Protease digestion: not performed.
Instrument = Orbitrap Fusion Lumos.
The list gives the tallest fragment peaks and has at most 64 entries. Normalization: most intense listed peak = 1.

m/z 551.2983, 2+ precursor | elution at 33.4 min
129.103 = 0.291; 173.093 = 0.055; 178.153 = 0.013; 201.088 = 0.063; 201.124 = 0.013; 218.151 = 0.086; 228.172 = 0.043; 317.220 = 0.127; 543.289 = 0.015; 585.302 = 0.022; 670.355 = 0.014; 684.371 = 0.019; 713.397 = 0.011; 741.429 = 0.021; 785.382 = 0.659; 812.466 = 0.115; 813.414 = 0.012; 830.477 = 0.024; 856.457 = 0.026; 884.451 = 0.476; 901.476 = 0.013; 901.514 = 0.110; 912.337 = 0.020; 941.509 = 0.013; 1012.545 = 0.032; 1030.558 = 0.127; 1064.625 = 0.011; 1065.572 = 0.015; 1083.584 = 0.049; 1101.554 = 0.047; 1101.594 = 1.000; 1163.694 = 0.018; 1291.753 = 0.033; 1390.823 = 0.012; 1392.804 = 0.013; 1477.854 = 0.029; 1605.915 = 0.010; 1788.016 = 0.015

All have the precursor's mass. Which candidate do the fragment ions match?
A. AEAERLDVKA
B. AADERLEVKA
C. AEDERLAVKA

A, i.e. AEAERLDVKA. A count of matched b and y ions gives 10 for A, 6 for B and 8 for C.

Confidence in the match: confident, 99%
Identified fragments: 1101.59 -> p, 785.38 -> b(7), 884.45 -> b(8), 1030.56 -> y(9), 317.22 -> y(3), 812.47 -> y(7)-18, 901.51 -> y(8), 218.15 -> y(2), 201.09 -> b(2), 173.09 -> a(2), 228.17 -> internal VK, 1012.55 -> b(9), 856.46 -> a(8), 830.48 -> y(7), 670.36 -> b(6), 201.12 -> y(2)-17